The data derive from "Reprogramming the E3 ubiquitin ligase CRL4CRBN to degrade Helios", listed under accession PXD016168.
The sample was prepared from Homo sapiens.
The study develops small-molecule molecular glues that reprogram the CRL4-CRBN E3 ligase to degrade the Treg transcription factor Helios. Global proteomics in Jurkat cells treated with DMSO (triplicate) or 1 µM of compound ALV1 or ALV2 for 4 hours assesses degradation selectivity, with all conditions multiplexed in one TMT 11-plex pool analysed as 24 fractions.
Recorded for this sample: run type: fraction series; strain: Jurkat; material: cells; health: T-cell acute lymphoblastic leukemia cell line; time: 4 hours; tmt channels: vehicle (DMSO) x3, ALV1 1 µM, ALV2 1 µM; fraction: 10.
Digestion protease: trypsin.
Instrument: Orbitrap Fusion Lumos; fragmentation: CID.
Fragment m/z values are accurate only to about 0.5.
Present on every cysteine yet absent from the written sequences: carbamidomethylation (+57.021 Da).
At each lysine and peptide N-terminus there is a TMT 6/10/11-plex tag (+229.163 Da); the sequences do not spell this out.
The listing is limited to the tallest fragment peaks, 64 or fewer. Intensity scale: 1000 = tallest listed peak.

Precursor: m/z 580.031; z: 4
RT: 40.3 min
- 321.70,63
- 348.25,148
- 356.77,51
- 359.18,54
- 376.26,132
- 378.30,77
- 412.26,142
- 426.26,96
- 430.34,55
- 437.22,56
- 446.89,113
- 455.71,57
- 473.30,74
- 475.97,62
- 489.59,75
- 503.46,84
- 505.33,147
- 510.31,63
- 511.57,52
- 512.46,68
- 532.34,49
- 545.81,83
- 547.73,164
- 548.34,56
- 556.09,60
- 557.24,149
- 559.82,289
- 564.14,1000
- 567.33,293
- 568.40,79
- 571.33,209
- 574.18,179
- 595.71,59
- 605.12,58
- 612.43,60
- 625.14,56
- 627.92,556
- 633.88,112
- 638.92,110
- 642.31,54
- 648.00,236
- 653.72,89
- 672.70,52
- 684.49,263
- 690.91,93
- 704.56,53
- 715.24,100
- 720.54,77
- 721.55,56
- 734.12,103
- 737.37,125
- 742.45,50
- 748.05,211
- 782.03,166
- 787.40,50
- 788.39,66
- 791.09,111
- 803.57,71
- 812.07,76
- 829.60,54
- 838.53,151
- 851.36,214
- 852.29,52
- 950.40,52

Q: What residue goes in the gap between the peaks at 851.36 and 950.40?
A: The two peaks differ by 99.04; this matches valine (V), residue mass 99.07.

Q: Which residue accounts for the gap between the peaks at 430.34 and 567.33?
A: The peaks are 136.99 apart, matching histidine (H) with residue mass 137.06.

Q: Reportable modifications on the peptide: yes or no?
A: Yes: oxidation on M15.

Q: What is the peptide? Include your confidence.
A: EAHQQSLACIVNYHM(ox)DR
Assignment confidence: secure, 99%

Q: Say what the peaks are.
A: 627.92 b9++ or b14+++, 567.33 b3, 684.49 b10++, 648.00 y10++, 851.36 y6, 748.05 y12++, 574.18 y4, 782.03 b12-H2O++, 547.73 b8++, 557.24 y4-NH3, 348.25 b4++, 412.26 b2-H2O or b5++, 737.37 y5, 791.09 b12++, 734.12 b11++, 715.24 b16+++, 426.26 y6++ or y10-H2O+++, 568.40 b3 isotope, 812.07 y13++, 612.43 y9++, 437.22 y3, 430.34 b2, 359.18 b1, 704.56 y11++, 950.40 y7, 852.29 y6 isotope, 532.34 y8++

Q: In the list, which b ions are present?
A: b1, b2, b3, b4, b8, b10, b11, b12 and b16.

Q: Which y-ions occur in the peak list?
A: y3, y4, y5, y6, y7, y8, y9, y10, y11, y12 and y13.